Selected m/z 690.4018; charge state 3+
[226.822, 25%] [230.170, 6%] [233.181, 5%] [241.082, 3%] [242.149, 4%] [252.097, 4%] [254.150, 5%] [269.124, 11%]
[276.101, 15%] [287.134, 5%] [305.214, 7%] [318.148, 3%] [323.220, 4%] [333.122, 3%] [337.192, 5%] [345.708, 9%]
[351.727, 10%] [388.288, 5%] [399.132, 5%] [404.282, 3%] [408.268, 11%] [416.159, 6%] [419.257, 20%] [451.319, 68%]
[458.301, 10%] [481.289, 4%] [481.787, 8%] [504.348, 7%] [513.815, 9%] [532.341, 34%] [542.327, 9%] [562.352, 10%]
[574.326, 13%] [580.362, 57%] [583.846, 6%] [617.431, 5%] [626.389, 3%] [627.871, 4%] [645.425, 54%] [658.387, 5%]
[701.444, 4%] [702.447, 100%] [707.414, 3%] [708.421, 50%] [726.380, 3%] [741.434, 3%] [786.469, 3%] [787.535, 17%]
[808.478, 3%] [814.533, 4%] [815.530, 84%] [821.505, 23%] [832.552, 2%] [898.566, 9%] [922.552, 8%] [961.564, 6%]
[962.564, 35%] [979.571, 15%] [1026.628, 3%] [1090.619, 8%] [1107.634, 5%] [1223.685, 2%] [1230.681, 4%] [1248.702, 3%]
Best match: [TMTpro]-NLLGLM[Oxidation]QGTLQEK[TMTpro] (0.99)
PTMs: a TMTpro tag on the N-terminus, oxidation on M6 and a TMTpro tag on K13; Formula: C78[13C]14H159N19[15N]4O27S; Calculated mass: 2068.1848 Da; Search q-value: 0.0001; Observed mass: 2068.184 Da
Ions assigned: internal LQ = 242.149, internal QGT-H2O = 269.124, internal M[Oxidation]Q = 276.101, internal QGT = 287.134, intact tag = 305.214, internal GLM[Oxidation] = 318.148, internal M[Oxidation]QG = 333.122, y3-H2O^2 = 345.708, b1 = 419.257, y1 = 451.319, y6-H2O^2 = 481.289, a2 = 504.348, b2 = 532.341, y2-H2O = 562.352, y2 = 580.362, a3 = 617.431, b3 = 645.425, b4 = 702.447, y3 = 708.421, a5 = 787.535, b5 = 815.530, y4 = 821.505, b6-CH4SO = 898.566, y5 = 922.552, y6-H2O = 961.564, b6 = 962.564, y6 = 979.571, b7-CH4SO = 1026.628, b7 = 1090.619, y7 = 1107.634, b9-H2O = 1230.681, b9 = 1248.702

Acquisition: Peptides were generated by digestion with trypsin. The mass spectrometer was Orbitrap Fusion Lumos.